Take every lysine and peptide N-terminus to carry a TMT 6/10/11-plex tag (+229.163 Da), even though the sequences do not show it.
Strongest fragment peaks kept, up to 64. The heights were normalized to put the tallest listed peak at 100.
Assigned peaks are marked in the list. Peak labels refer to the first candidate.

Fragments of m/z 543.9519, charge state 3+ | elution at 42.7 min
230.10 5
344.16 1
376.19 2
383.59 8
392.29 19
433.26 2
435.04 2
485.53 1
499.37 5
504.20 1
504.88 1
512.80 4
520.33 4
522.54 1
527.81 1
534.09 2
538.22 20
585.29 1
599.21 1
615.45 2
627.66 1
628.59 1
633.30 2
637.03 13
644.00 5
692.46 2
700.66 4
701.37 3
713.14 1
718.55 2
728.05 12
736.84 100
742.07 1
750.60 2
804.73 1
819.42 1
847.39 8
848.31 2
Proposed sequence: none found

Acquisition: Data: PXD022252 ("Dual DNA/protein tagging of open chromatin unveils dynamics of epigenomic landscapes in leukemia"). Organism of origin: Homo sapiens. Sample details: material: nuclear lysate; extract: streptavidin enrichment of biotin-tagged chromatin proteins. Proteins were digested with trypsin. Setup: LTQ Orbitrap, CID. Fragment tolerance: 0.5 m/z.